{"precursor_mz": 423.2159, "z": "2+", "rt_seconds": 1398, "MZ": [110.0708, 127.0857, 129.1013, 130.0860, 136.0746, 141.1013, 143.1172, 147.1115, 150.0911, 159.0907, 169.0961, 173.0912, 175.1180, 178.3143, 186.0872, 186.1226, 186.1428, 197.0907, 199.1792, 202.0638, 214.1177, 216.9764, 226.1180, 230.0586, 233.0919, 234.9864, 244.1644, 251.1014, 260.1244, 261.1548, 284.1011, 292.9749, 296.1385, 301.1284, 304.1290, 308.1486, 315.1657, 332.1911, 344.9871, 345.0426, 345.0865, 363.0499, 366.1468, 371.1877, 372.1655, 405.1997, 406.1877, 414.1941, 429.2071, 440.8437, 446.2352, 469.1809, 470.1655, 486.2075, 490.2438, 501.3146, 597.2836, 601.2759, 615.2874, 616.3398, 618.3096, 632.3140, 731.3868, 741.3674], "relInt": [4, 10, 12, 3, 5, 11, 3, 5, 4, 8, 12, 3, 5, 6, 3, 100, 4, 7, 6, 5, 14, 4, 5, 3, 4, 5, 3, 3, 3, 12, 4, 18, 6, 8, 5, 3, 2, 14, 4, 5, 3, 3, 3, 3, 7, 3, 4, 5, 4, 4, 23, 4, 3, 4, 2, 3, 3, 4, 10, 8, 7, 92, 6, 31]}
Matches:
* NVWNANK | 99%
Modified residues: none
Formula: C37H56N12O11
Calculated mass: 844.4192 Da
Precursor mass error: -2.2 ppm
Intensity explained: 58%
Bond coverage: 6 of 6
Order taken from the database: none
Fragment ions: {"a2": 186.12, "y5": 632.31, "y4": 446.24, "b2": 214.12, "y3": 332.19, "y1-H2O": 129.10, "y2": 261.15, "y5-NH3": 615.29, "imm. W": 159.09, "int WN": 301.13, "int WNA": 372.17, "b2-NH3": 197.09, "y6": 731.39, "y1": 147.11, "int WNAN": 486.21, "y4-NH3": 429.21, "y5-NH3(2+)": 308.15, "y1-NH3": 130.09, "int NA": 186.09, "y3-NH3": 315.17}

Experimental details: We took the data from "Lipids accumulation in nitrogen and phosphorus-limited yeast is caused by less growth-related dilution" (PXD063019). The study's record names Yarrowia lipolytica and Rhodotorula toruloides. The sample: strain: IFO0880; material: cells; method: label-free data-dependent acquisition, Orbitrap Fusion Lumos. Digestion of the proteins employed trypsin. Tandem mass spectra were obtained by HCD.